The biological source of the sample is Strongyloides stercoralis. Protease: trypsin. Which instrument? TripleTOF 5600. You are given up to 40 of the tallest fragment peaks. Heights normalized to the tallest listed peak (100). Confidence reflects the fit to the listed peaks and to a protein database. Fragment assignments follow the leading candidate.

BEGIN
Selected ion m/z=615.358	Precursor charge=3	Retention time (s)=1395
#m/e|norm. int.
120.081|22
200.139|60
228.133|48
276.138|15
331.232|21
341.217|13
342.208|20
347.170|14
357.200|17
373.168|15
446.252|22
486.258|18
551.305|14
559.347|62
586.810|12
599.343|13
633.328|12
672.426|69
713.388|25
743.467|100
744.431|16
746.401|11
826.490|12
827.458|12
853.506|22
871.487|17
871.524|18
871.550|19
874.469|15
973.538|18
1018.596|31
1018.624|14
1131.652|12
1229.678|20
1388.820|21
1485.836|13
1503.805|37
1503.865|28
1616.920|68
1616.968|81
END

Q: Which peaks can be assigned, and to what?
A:
m/z 743.467: y7
m/z 672.426: y6
m/z 1616.920: y14
m/z 559.347: y5
m/z 200.139: a2
m/z 228.133: b2
m/z 1018.596: y9
m/z 1503.865: y13
m/z 713.388: b6
m/z 853.506: y8-H2O
m/z 120.081: F immonium
m/z 331.232: y3
m/z 1388.820: y12
m/z 871.524: y8
m/z 973.538: b8
m/z 486.258: internal IDKE
m/z 357.200: b6++
m/z 347.170: internal FQA
m/z 551.305: b9++
m/z 341.217: b3
m/z 1485.836: y13-H2O
m/z 586.810: b10++

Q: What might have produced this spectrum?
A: NLIDKEIFQALIDLAK
Confidence in the match: 99%

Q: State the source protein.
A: Glucose-6-phosphate isomerase (A0A0K0DYW5), residues 58 to 73.